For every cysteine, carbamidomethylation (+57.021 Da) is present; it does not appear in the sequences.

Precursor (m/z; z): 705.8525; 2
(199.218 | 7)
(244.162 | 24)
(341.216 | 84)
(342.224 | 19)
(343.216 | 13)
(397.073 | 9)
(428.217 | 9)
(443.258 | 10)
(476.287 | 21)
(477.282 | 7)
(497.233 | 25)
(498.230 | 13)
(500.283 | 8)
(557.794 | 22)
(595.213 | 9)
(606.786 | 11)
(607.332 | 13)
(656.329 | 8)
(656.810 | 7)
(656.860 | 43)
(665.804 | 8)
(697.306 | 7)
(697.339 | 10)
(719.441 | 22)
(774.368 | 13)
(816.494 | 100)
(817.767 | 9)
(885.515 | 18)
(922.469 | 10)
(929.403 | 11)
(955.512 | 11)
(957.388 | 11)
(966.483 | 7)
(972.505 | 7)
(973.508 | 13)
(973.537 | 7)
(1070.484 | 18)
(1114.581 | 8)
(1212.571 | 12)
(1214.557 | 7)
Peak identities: y2 244.162, y3 341.216, y7 719.441, y8 816.494, y11 1212.571, y11(2+) 606.786, y12(2+) 656.329, b4 428.217, b5 595.213, b10 1070.484, y9-H3PO4 885.515, y9-NH3 966.483, y9-H3PO4(2+) 443.258, y10-H3PO4(2+) 500.283, y11-H3PO4 1114.581, y11-H3PO4(2+) 557.794, y12-H3PO4(2+) 607.332, b5-H3PO4 497.233, b10-H3PO4 972.505, precursor-H3PO4(2+) 656.860, precursor-NH3(2+) 697.339, DNS[Phospho] internal 397.073, PPPAL internal 476.287
Match: VVDNS[Phospho]PPPALPPK
Match confidence: 99%
Elemental formula: C61H100N15O21P
Calculated monoisotopic mass: 1409.6956 Da
Error: -3.6 ppm
Cleavages seen: 7 of 12
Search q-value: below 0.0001
Observed mass: 1409.690 Da

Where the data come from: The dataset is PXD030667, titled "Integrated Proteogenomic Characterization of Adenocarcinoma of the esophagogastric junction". organism=Homo sapiens. Protease for the digest: trypsin. Spectra from autoflex.